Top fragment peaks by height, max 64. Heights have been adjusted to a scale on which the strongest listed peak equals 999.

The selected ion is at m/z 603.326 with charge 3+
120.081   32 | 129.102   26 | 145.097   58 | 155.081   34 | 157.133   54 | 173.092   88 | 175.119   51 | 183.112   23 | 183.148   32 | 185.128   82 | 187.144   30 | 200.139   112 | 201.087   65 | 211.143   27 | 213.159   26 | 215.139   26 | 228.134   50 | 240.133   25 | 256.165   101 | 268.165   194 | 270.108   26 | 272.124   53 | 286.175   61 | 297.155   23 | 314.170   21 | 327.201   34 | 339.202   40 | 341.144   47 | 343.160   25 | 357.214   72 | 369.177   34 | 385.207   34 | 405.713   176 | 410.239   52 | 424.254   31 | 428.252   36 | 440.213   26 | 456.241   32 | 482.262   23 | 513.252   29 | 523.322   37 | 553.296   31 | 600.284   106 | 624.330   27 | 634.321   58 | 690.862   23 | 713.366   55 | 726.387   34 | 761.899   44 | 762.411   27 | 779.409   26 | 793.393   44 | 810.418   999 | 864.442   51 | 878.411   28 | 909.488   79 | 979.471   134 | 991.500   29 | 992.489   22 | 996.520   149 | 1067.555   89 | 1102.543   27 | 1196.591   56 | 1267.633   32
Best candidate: ATLAALAEASVPLSNSHR
Assignment confidence: 99%
Mods: none | Elemental formula: C77H130N24O26 | Theoretical neutral mass: 1806.9588 Da | Share of listed intensity explained: 77% | Protein: GA-binding protein subunit beta-2 (GABPB2, Q8TAK5) | Protein positions: 226-243 | Species: Homo sapiens | Precursor neutral mass: 1806.956 Da
Peaks accounted for:
120.081   32 "unassigned" | 129.102   26 "unassigned" | 145.097   58 "a2" | 155.081   34 "b2-H2O" | 157.133   54 "LA-CO internal" | 173.092   88 "b2" | 175.119   51 "y1" | 183.112   23 "unassigned" | 183.148   32 "PL-CO internal" | 185.128   82 "LA internal" | 187.144   30 "TL-CO internal" | 200.139   112 "unassigned" | 201.087   65 "AE internal" | 211.143   27 "PL internal" | 213.159   26 "unassigned" | 215.139   26 "TL internal" | 228.134   50 "unassigned" | 240.133   25 "unassigned" | 256.165   101 "LAA internal" | 268.165   194 "b3-H2O" | 270.108   26 "unassigned" | 272.124   53 "AEA internal" | 286.175   61 "b3" | 297.155   23 "unassigned" | 314.170   21 "LAE internal" | 327.201   34 "AALA internal" | 339.202   40 "b4-H2O" | 341.144   47 "unassigned" | 343.160   25 "unassigned" | 357.214   72 "b4" | 369.177   34 "unassigned" | 385.207   34 "ALAE internal" | 405.713   176 "y7 2+" | 410.239   52 "b5-H2O" | 424.254   31 "unassigned" | 428.252   36 "b5" | 440.213   26 "unassigned" | 456.241   32 "unassigned" | 482.262   23 "unassigned" | 513.252   29 "y4" | 523.322   37 "b6-H2O" | 553.296   31 "unassigned" | 600.284   106 "y5" | 624.330   27 "unassigned" | 634.321   58 "y12 2+" | 690.862   23 "y13 2+" | 713.366   55 "y6" | 726.387   34 "y14 2+" | 761.899   44 "y15 2+" | 762.411   27 "unassigned" | 779.409   26 "unassigned" | 793.393   44 "y7-NH3" | 810.418   999 "y7" | 864.442   51 "unassigned" | 878.411   28 "unassigned" | 909.488   79 "y8" | 979.471   134 "unassigned" | 991.500   29 "unassigned" | 992.489   22 "unassigned" | 996.520   149 "y9" | 1067.555   89 "y10" | 1102.543   27 "unassigned" | 1196.591   56 "y11" | 1267.633   32 "y12"

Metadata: The analysed material came from Homo sapiens. Fragmented using HCD.